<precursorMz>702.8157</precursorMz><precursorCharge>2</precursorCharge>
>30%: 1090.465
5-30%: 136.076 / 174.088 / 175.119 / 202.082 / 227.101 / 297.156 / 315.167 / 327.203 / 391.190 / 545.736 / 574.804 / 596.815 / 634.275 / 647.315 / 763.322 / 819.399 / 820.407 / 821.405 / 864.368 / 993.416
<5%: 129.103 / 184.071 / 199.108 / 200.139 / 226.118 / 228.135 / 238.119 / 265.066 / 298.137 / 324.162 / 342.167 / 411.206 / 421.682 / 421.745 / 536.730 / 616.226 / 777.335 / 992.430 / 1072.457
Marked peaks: 175.12 (y1 +R), 391.19 (y3 +TD), 634.28 (y6 +GAD), 763.32 (y7 +E), 864.37 (y8 +T), 993.42 (y9 +E), 1090.47 (y10 +P), 545.74 (y10^2), 202.08 (b2 +NS), 315.17 (b3 +L), 1072.46 (y10-18), 536.73 (y10-18^2), 184.07 (b2-18), 297.16 (b3-18), 298.14 (b3-17), 174.09 (a2), 199.11 (int PE-28), 227.10 (int PE)
What it could be:
#1 NSLPETEGADTDR (confidence 0.99)
Molecular formula: C55H89N17O26 | Precursor mass error: +0.3 ppm | Protein's organism: Drosophila melanogaster | Measured neutral mass: 1403.617 Da

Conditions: Sample: Drosophila melanogaster. Peptides were produced with trypsin as the protease. MS/MS on Q Exactive HF, fragmentation by HCD.